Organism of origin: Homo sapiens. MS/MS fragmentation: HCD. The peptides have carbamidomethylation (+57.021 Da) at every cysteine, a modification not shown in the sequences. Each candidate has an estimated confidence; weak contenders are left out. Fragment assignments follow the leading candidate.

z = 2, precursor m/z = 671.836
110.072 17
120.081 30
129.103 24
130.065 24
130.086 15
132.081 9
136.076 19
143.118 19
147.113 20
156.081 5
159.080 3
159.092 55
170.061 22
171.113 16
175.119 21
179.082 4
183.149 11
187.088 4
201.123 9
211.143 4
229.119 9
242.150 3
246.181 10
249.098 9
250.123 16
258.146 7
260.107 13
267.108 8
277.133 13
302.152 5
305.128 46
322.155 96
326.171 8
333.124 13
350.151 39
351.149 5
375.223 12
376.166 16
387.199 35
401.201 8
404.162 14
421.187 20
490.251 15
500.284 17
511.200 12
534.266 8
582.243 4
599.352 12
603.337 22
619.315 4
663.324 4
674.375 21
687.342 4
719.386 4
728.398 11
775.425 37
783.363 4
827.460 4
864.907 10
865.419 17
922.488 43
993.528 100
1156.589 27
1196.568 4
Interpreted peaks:
147.11 → y1
375.22 → y3
490.25 → y4
603.34 → y5
674.38 → y6
775.43 → y7
922.49 → y8
993.53 → y9
1156.59 → y10
350.15 → b2
421.19 → b3
1196.57 → b10
129.10 → y1-H2O
130.09 → y1-NH3
258.15 → y2-H2O
322.16 → a2
663.32 → prec-NH3++
201.12 → LD-CO internal
229.12 → LD internal
401.20 → TALD internal
120.08 → imm. F
136.08 → imm. Y
159.09 → imm. W
Candidate: WYAFTALDVEK, confident, 99%
Modifications: none | Calculated monoisotopic mass: 1341.6605 Da | Intensity explained: 57% | Bond coverage: 9 of 10 | Protein's organism: Homo sapiens | Precursor neutral mass: 1341.657 Da